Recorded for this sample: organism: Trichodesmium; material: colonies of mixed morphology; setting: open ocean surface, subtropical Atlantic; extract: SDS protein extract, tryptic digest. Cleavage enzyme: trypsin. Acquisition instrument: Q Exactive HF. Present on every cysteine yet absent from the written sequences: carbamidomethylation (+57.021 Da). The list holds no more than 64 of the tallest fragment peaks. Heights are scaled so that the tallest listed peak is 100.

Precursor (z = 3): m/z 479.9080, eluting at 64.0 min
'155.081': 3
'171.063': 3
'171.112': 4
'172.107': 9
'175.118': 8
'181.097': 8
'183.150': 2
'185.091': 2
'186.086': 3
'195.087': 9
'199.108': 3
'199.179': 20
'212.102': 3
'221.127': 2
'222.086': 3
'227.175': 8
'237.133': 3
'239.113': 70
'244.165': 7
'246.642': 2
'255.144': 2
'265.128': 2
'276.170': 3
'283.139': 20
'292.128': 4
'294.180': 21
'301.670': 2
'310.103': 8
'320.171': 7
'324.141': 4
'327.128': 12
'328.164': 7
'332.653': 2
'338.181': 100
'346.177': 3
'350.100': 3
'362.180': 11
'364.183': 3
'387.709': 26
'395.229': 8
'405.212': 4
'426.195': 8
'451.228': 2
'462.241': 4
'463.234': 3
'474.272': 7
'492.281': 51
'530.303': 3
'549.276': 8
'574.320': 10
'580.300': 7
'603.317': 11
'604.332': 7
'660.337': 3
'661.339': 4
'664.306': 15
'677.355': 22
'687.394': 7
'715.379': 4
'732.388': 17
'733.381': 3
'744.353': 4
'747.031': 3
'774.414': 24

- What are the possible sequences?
  THVPNDPGQPTFK
How sure: 99%

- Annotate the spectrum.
  y2 at 294.180; y3 at 395.229; y4 at 492.281; y4++ at 246.642; y6 at 677.355; y7 at 774.414; y7++ at 387.709; b2 at 239.113; b3 at 338.181; b5 at 549.276; b6 at 664.306; b6++ at 332.653; y2-H2O at 276.170; y4-H2O at 474.272; y5-NH3 at 603.317; y5-H2O++ at 301.670; y6-NH3 at 660.337; b3-H2O at 320.171; b6-NH3++ at 324.141; int(PG) at 155.081; int(PT-CO) at 171.112; int(PT-H2O) at 181.097; int(GQ) at 186.086; int(PT) at 199.108; int(PN) at 212.102; int(HV) at 237.133; int(PGQ) at 283.139; int(PND) at 327.128; int(PTF-H2O) at 328.164; int(PTF) at 346.177; int(VPND) at 426.195